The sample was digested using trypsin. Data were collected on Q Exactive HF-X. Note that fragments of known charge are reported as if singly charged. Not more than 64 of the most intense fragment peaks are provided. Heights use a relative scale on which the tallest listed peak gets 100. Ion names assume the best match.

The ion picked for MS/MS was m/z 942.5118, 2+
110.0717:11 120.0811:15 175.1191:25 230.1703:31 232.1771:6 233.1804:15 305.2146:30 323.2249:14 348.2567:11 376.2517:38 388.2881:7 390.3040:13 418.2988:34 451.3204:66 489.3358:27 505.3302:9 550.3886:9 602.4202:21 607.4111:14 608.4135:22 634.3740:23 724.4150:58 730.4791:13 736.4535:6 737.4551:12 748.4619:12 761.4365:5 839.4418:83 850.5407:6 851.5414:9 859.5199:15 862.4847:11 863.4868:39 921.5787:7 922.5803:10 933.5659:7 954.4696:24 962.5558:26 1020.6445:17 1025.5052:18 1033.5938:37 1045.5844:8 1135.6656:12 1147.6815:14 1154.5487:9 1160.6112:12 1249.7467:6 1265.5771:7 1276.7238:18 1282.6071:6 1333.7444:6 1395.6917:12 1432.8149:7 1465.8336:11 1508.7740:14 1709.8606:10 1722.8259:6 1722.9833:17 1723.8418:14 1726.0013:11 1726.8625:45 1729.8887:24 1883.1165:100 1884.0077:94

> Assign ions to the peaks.
- y1 +R, 175.1191
- y6, 724.4150
- y7 +D, 839.4418
- y8 +N[Deamidated], 954.4696
- y9 +A, 1025.5052
- y10 +E, 1154.5487
- y11 +Q, 1282.6071
- y12 +L, 1395.6917
- y13 +L, 1508.7740
- b1 +[TMTpro]-A, 376.2517
- b2 +L, 489.3358
- b3 +L, 602.4202
- b4 +Q, 730.4791
- b5 +E, 859.5199
- b7 +AN[Deamidated], 1045.5844
- b8 +D, 1160.6112
- y11-NH3, 1265.5771
- a1, 348.2567
- parent, 1884.0077
- Imm-F, 120.0811
- tag ion, 305.2146

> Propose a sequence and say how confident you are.
#1 [TMTpro]-ALLQEAN[Deamidated]DFFIAAR, 0.99

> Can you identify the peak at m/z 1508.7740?
m/z 1508.7740 is due to y13, that is, the last 13 residues (LLQEANDFFIAAR), charge 1+.

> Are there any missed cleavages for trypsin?
None present.